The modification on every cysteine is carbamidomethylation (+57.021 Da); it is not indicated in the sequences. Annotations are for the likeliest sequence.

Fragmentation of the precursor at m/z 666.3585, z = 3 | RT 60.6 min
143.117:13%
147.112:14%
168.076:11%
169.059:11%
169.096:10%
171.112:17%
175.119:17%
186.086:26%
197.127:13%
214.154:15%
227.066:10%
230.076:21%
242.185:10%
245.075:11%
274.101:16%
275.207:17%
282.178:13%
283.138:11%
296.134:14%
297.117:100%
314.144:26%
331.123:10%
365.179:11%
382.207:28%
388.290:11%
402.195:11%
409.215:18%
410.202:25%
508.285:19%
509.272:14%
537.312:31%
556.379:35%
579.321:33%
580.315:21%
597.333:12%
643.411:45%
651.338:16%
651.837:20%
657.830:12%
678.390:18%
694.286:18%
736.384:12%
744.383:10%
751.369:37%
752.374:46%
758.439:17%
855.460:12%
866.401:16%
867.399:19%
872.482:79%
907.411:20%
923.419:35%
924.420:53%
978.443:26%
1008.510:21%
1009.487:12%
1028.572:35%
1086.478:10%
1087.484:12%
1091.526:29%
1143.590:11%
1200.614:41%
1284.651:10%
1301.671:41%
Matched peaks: 147.112 = y1; 275.207 = y2; 388.290 = y3; 556.379 = y5; 643.411 = y6; 758.439 = y7; 872.482 = y8; 1028.572 = y10; 1143.590 = y11; 1200.614 = y12; 1301.671 = y13; 651.338 = y13^2; 736.384 = y15^2; 186.086 = b2; 314.144 = b3; 597.333 = b6; 855.460 = y8-NH3; 1284.651 = y13-NH3; 168.076 = b2-H2O; 169.059 = b2-NH3; 296.134 = b3-H2O; 297.117 = b3-NH3; 409.215 = b4-H2O; 410.202 = b4-NH3; 508.285 = b5-H2O; 509.272 = b5-NH3; 579.321 = b6-H2O; 678.390 = b7-H2O; 1008.510 = b11-H2O; 1009.487 = b11-NH3; 143.117 = VA-CO internal; 169.096 = PA internal; 171.112 = VA internal; 230.076 = ND internal; 242.185 = LK internal; 274.101 = TGD internal; 282.178 = PAL internal; 331.123 = TGDG internal; 651.837 = y13^2 M+1
Interpretation: QGQIVAVTGDGVNDSPALKK
Estimated probability: 0.99
Error: -2.6 ppm
Bonds covered: 15 of 19
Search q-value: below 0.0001
Neutral mass: 1996.054 Da

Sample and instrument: The specimen is from Mytilus edulis. Sample details: material: digestive gland mitochondria; extract: phosphoprotein enrichment; treatment: normoxic control. Enzymatic digestion was performed using trypsin. Acquired on Q Exactive.